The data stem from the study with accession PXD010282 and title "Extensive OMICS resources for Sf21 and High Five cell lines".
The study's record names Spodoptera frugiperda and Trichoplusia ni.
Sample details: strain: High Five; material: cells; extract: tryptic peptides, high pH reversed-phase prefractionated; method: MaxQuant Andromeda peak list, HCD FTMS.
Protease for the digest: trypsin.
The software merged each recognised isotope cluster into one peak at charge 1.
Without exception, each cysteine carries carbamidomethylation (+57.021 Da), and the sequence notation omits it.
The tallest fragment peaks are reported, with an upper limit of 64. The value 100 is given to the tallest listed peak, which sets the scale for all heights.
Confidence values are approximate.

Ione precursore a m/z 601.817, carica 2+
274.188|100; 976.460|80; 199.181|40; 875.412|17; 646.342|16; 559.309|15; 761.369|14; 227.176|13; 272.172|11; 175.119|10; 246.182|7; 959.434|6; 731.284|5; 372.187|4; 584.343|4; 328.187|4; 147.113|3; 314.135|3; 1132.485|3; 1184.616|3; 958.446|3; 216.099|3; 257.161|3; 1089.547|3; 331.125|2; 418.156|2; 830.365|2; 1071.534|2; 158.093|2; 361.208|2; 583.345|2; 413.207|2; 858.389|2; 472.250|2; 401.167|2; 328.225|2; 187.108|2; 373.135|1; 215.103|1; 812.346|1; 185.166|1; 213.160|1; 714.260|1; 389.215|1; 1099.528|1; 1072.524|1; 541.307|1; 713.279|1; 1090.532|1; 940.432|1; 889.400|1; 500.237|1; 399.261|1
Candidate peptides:
#1 LITNDSPTDVK	almost certain
Modifications: none | Theoretical neutral mass: 1201.6190 Da | Bond coverage: 9 of 10 | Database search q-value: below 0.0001 | Observed mass: 1201.619 Da | Order not fixed by the main ion series: P7-T8
Interpreted peaks: y9 at 976.460 | a2 at 199.181 | y8 at 875.412 | y6 at 646.342 | y5 at 559.309 | y7 at 761.369 | b2 at 227.176 | y2 at 246.182 | y9-NH3 at 959.434 | y7-H2O^2 at 372.187 | y1 at 147.113 | internal PTD at 314.135 | y9-H2O at 958.446 | internal TN at 216.099 | y10 at 1089.547 | internal TND at 331.125 | internal TNDS at 418.156 | y10-H2O at 1071.534 | y3 at 361.208 | internal PTDV at 413.207 | y8-NH3 at 858.389 | internal DSPT at 401.167 | b3 at 328.225 | internal DV-CO at 187.108 | internal DV at 215.103 | y10-NH3 at 1072.524 | b9-NH3 at 940.432